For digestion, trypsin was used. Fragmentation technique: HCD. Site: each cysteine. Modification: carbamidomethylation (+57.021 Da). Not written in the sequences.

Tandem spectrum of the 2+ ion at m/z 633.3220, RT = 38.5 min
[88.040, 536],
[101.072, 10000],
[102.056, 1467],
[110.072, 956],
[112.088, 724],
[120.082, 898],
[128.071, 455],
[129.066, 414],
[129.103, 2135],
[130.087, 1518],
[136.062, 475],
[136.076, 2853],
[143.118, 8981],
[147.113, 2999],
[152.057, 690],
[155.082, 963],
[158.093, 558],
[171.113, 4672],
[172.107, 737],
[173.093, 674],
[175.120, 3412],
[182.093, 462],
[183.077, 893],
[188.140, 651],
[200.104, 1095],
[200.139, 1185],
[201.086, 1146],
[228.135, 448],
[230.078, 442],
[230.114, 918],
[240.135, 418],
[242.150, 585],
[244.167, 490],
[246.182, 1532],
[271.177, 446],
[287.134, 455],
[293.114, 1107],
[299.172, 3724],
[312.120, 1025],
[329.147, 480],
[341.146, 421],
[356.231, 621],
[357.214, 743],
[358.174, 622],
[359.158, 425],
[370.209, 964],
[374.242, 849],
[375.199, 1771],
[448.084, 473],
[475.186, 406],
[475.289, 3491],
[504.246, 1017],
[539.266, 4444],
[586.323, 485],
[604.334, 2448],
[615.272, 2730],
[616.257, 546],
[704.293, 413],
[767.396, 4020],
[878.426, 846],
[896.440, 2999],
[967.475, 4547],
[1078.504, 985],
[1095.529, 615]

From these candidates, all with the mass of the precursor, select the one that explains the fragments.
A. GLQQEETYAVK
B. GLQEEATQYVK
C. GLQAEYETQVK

C fits best.

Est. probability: 99%
Peak assignments: 101.072 = immonium Q, 102.056 = immonium E, 129.103 = y1-H2O, 130.087 = y1-NH3, 136.076 = immonium Y, 143.118 = a2, 147.113 = y1, 171.113 = b2, 172.107 = QA-CO internal, 173.093 = AE-CO internal, 183.077 = AE-H2O internal, 200.104 = QA internal, 200.139 = QV-CO internal, 201.086 = AE internal, 228.135 = QV internal, 230.114 = TQ internal, 242.150 = LQ internal, 246.182 = y2, 271.177 = a3, 293.114 = EY internal, 299.172 = b3, 329.147 = QAE internal, 341.146 = ETQ-H2O internal, 356.231 = y3-H2O, 357.214 = y3-NH3, 359.158 = ETQ internal, 370.209 = b4, 374.242 = y3, 375.199 = y6-H2O++, 475.289 = y4, 539.266 = y9-H2O++, 586.323 = y5-H2O, 604.334 = y5, 767.396 = y6, 878.426 = y7-H2O, 896.440 = y7, 967.475 = y8, 1078.504 = y9-NH3, 1095.529 = y9